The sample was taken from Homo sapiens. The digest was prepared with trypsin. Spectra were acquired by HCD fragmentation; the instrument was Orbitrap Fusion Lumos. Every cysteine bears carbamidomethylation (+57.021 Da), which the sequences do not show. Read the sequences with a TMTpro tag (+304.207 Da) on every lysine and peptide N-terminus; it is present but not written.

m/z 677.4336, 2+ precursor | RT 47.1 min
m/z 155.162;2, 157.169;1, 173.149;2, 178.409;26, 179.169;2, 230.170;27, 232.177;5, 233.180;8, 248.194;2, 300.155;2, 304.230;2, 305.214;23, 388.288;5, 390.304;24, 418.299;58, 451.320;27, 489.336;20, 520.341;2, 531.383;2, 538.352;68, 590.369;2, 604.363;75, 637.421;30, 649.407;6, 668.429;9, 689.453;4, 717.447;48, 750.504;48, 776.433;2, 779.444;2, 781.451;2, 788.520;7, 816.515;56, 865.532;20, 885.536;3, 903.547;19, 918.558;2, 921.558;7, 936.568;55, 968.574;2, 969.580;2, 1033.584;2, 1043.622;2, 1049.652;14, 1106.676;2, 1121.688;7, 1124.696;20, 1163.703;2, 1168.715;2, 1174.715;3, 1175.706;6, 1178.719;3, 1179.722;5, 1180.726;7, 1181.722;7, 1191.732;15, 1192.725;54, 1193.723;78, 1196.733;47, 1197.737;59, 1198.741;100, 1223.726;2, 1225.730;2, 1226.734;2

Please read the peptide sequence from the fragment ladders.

In neutral form, the 2+ precursor at m/z 677.4336 has a mass of 1352.853 Da.

Start at 19.018 (water plus a proton) and follow the y series from the C-terminus:
y1 451.320: +432.302 = K(+304.21)
y2 538.352: +87.032 = S
y3 637.421: +99.069 = V
y4 750.504: +113.083 = L/I
y5 865.532: +115.028 = D
y6 936.568: +71.036 = A
Remaining mass between the last y ion and MH+: 417.29 = L/I with the terminal +304.21

b ladder as read from the N-terminus, with a proton (1.007) as the base:
b1 418.299: +417.292 = L/I with the terminal +304.21
b2 489.336: +71.037 = A
b3 604.363: +115.027 = D
b4 717.447: +113.084 = L/I
b5 816.515: +99.068 = V
b6 903.547: +87.032 = S
Last b ion to MH+ minus water: 432.30 = K(+304.21)

The sequence assigned to this spectrum is IADLVSK, and its computed mass is 1352.852 Da. Caveat: nothing in these steps tells L from I.

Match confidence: high
Peak assignments: 451.320 y1, 538.352 y2, 637.421 y3, 750.504 y4, 865.532 y5, 936.568 y6, 418.299 b1, 489.336 b2, 604.363 b3, 717.447 b4, 816.515 b5, 903.547 b6, 520.341 y2-H2O, 918.558 y6-H2O, 885.536 b6-H2O, 390.304 a1, 689.453 a4, 788.520 a5, 668.429 precursor-H2O++, 300.155 internal ADL, 305.214 intact tag